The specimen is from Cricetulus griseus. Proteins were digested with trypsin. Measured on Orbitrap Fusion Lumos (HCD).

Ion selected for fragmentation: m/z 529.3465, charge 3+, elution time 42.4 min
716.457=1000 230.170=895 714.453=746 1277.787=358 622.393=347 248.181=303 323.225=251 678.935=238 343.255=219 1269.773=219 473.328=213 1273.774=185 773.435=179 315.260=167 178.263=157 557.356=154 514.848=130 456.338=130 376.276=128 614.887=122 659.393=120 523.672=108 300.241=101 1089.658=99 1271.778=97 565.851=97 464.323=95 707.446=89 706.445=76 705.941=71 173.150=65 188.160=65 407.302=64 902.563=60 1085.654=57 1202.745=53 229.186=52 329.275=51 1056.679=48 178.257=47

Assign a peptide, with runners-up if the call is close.
[+229.1629]-ILK[+229.1629]NEGPK[+229.1629]
ID confidence: 99%

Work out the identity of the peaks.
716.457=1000 [n/a] 230.170=895 [tag ion] 714.453=746 [n/a] 1277.787=358 [n/a] 622.393=347 [y7 2+] 248.181=303 [n/a] 323.225=251 [n/a] 678.935=238 [n/a] 343.255=219 [b1] 1269.773=219 [n/a] 473.328=213 [y2] 1273.774=185 [n/a] 773.435=179 [y5] 315.260=167 [a1] 178.263=157 [n/a] 557.356=154 [b6 2+] 514.848=130 [n/a] 456.338=130 [b2] 376.276=128 [y1] 614.887=122 [n/a] 659.393=120 [y4] 523.672=108 [parent-NH3 3+] 300.241=101 [n/a] 1089.658=99 [n/a] 1271.778=97 [n/a] 565.851=97 [y6 2+] 464.323=95 [b4 2+] 707.446=89 [n/a] 706.445=76 [n/a] 705.941=71 [n/a] 173.150=65 [n/a] 188.160=65 [n/a] 407.302=64 [b3 2+] 902.563=60 [n/a] 1085.654=57 [n/a] 1202.745=53 [n/a] 229.186=52 [n/a] 329.275=51 [n/a] 1056.679=48 [b5] 178.257=47 [n/a]